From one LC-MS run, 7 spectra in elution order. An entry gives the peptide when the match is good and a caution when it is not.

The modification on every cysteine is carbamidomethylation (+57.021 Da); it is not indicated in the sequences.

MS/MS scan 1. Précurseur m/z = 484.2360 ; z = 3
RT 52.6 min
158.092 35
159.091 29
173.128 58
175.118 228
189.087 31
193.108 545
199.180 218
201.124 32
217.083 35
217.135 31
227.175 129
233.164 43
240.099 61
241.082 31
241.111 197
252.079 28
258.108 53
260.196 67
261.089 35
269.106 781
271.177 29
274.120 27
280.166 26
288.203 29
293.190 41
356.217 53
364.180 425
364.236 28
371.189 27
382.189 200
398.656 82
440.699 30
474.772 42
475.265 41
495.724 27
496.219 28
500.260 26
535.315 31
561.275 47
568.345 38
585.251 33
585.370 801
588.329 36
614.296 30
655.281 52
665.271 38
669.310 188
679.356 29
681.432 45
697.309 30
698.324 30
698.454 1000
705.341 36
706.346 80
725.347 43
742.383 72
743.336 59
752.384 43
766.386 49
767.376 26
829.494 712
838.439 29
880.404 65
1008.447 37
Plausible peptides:
1. ISELQHEEFYR [90%]
Modifications: none | Intensity explained: 11% | Protein match: Heat shock protein 75 kDa, mitochondrial (Trap1, G3I027) | Protein's organism: Cricetulus griseus | Neutral mass: 1449.686 Da | Termini: one end was not made by the enzyme | Order taken from the database: E8-Y10
What each peak is: 158.092 (y1-NH3), 173.128 (a2), 175.118 (y1), 201.124 (b2), 440.699 (y6²⁺), 495.724 (y7-H2O²⁺), 496.219 (y7-NH3²⁺), 561.275 (y8²⁺), 614.296 (y4), 669.310 (y10²⁺), 743.336 (y5), 880.404 (y6), 1008.447 (y7)

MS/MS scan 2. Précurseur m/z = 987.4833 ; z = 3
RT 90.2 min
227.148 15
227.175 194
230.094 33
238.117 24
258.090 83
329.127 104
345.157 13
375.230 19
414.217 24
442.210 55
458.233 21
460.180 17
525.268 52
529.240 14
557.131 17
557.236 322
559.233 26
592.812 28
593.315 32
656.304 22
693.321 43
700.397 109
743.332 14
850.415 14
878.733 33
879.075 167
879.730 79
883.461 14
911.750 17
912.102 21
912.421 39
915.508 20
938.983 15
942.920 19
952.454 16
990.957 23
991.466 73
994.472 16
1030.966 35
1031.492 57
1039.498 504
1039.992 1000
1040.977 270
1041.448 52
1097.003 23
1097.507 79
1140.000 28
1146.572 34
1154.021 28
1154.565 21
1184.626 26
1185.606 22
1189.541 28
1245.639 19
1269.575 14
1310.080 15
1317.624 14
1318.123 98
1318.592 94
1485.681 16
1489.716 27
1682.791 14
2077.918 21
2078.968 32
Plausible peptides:
1. LLVPCALDPPN(deam)SNCYVCASKPEVTVR [70%]
2. LLVPCALDPPNSN(deam)CYVCASKPEVTVR [10%]
3. LLVPCALDPPNSNCYVCASKPEVTVR at M+1 [5%]
4. something else [15%]
Protein match: SUMO-activating enzyme subunit 2 (Uba2, A0A8C2QCQ7) | Protein's organism: Cricetulus griseus | Neutral mass: 2959.428 Da
What each peak is (first sequence): 227.175 (b2), 230.094 (internal PC-CO), 258.090 (internal PC), 329.127 (internal PCA), 345.157 (internal CAL), 375.230 (y3), 442.210 (internal PCAL), 557.236 (internal PCALD), 700.397 (y6), 915.508 (y8), 942.920 (y16²⁺), 991.466 (y17²⁺), 1030.966 (y18-H2O²⁺), 1031.492 (y18-NH3²⁺), 1039.992 (y18²⁺), 1097.507 (y19²⁺), 1146.572 (y10), 1154.021 (y20²⁺), 1189.541 (y21²⁺), 1245.639 (y11), 1269.575 (y22²⁺), 1318.123 (y23²⁺), 1682.791 (y14), 2078.968 (y18)

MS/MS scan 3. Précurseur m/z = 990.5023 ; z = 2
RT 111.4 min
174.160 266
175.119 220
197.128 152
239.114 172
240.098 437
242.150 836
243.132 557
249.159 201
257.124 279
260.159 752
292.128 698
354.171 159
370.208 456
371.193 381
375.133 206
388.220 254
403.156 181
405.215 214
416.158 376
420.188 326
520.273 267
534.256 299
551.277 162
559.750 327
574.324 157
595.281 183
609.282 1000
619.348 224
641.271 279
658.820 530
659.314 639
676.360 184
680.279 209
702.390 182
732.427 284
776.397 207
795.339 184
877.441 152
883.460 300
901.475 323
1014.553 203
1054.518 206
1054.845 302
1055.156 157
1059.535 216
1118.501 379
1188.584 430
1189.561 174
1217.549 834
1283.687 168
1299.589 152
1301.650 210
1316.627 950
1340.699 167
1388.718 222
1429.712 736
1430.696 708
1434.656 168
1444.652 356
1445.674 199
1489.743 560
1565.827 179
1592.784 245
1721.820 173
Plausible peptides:
1. TGPCPQGPPPEVVIYQQL [90%]
Modifications: only the fixed ones | Intensity explained: 43% | Protein match: Prostaglandin reductase 1 (Ptgr1, A0A8C2LI73) | Protein's organism: Cricetulus griseus | Neutral mass: 1978.990 Da | Termini: one end was not made by the enzyme | Order taken from the database: T1-C4, P5-Q6, G7-P8, P9-E11, Q17-L18
What each peak is: 242.150 (y2-H2O), 243.132 (y2-NH3), 260.159 (y2), 370.208 (y3-H2O), 371.193 (y3-NH3), 388.220 (y3), 405.215 (internal IYQ), 416.158 (b4), 420.188 (internal YQQ), 520.273 (internal PPPEV), 534.256 (y4-NH3), 551.277 (y4), 619.348 (internal PPPEVV), 641.271 (b6), 680.279 (b7-H2O), 795.339 (b8), 1118.501 (b11), 1189.561 (a12), 1217.549 (b12), 1299.589 (b13-NH3), 1316.627 (b13), 1429.712 (b14), 1592.784 (b15)

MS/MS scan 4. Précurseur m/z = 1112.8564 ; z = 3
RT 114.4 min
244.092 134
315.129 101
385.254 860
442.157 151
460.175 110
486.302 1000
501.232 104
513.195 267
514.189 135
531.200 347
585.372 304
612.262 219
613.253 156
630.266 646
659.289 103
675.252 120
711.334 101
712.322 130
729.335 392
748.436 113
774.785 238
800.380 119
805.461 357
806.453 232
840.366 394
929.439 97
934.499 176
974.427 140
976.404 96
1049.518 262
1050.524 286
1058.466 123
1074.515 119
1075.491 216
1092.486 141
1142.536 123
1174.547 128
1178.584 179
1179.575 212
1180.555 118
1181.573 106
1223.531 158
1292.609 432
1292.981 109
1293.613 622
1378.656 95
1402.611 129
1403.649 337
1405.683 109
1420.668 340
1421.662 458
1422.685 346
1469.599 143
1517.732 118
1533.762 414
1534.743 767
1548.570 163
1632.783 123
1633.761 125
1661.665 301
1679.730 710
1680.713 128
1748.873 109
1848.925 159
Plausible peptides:
1. ESDQAVVAQDVNMTTNVLQNEDEGYVTPLR at M+1 [55%]
2. ESDQAVVAQDVNMTTN(deam)VLQNEDEGYVTPLR [15%]
3. ESDQAVVAQDVN(deam)MTTNVLQNEDEGYVTPLR [10%]
4. ESDQAVVAQDVNMTTNVLQN(deam)EDEGYVTPLR [5%]
5. something else [15%]
Neutral mass: 3335.547 Da (M+1 peak)
What each peak is (first sequence): 244.092 (internal DQ), 315.129 (internal DQA), 385.254 (y3), 442.157 (b4-H2O), 460.175 (b4), 486.302 (y4), 513.195 (b5-H2O), 531.200 (b5), 585.372 (y5), 612.262 (b6-H2O), 613.253 (b6-NH3), 630.266 (b6), 711.334 (b7-H2O), 712.322 (b7-NH3), 729.335 (b7), 748.436 (y6), 800.380 (b8), 805.461 (y7), 934.499 (y8), 1049.518 (y9), 1050.524 (y9 isotope), 1142.536 (b11), 1178.584 (y10), 1292.609 (y11), 1293.613 (y11 isotope), 1403.649 (y12-NH3), 1420.668 (y12), 1421.662 (y12 isotope), 1533.762 (y13)

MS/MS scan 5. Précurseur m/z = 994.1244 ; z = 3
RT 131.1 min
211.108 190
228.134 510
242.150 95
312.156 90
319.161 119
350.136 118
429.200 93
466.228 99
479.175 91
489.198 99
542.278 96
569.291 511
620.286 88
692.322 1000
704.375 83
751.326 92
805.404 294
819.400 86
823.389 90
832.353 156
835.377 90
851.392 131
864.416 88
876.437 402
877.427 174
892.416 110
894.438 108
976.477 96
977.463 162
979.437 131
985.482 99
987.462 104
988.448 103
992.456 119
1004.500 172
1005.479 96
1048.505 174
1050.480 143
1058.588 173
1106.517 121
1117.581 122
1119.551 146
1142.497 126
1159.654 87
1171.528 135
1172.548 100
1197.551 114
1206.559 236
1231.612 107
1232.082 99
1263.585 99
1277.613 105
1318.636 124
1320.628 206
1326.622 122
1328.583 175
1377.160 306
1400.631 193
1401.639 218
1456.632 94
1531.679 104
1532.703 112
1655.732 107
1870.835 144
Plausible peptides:
1. VGDSPIPGAGAYAEDM(ox)IGAAAATGDGDILMR at M+2 [55%]
2. VGDSPIP(ox)GAGAYAEDMIGAAAATGDGDILMR at M+2 [30%]
Protein match: N(4)-(Beta-N-acetylglucosaminyl)-L-asparaginase (Aga, G3HGM6) | Protein's organism: Cricetulus griseus | Neutral mass: 2979.351 Da (M+2 peak)
What each peak is (first sequence): 569.291 (b6), 704.375 (y6), 819.400 (y7), 977.463 (y9), 987.462 (precursor-H2O³⁺), 1048.505 (y10), 1119.551 (y11), 1318.636 (y14), 1400.631 (b15), 1401.639 (b15 isotope)

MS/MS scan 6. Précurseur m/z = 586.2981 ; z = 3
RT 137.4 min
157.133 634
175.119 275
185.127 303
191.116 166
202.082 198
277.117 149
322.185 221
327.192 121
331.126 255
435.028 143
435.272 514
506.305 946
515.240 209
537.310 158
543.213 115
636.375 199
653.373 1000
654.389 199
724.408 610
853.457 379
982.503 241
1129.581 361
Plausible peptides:
1. AISNELFEEAFAIFR [99%]
Modifications: none | Intensity explained: 87% | Neutral mass: 1755.872 Da | Termini: one end was not made by the enzyme | Order taken from the database: A1-I2, S3-E5
What each peak is: 157.133 (a2), 175.119 (y1), 185.127 (b2), 202.082 (internal SN), 277.117 (internal FE), 322.185 (y2), 327.192 (y5²⁺), 331.126 (internal SNE), 435.272 (y3), 506.305 (y4), 515.240 (b5), 653.373 (y5), 724.408 (y6), 853.457 (y7), 982.503 (y8), 1129.581 (y9)

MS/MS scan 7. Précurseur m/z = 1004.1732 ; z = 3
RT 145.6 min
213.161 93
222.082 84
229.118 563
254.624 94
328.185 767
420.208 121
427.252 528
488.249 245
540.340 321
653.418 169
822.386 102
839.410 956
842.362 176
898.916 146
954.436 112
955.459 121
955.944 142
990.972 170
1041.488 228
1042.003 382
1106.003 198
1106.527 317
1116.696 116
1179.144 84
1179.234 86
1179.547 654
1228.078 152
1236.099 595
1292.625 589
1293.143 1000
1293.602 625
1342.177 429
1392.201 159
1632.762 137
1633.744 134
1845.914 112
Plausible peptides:
1. DLVVLLFETALLSSGFSLEDPQTHSNR with a sodium ion in place of a proton (+21.982 Da); the site is not settled [90%]
Neutral mass: 3009.498 Da
What each peak is: 213.161 (internal LV), 229.118 (b2), 328.185 (b3), 420.208 (y7²⁺), 427.252 (b4), 540.340 (b5), 653.418 (b6), 822.386 (y7-NH3), 839.410 (y7), 842.362 (y15²⁺), 898.916 (y16²⁺), 954.436 (y8), 955.459 (y17²⁺), 990.972 (y18²⁺), 1041.488 (y19²⁺), 1106.003 (y20²⁺), 1179.547 (y21²⁺), 1236.099 (y22²⁺), 1292.625 (y23²⁺), 1342.177 (y24²⁺)

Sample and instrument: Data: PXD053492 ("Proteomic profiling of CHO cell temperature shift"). Species: Cricetulus griseus. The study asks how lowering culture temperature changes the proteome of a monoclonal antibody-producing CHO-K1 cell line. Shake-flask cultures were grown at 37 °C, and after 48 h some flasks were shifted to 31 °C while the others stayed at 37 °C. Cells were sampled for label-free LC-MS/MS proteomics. The sample: strain: CHO-K1 (monoclonal antibody producing); material: cells; medium: SFM-II; treatment: temperature shift to 31 °C. Proteins were cut into peptides with trypsin. Instrument = Orbitrap Eclipse; fragmentation = HCD.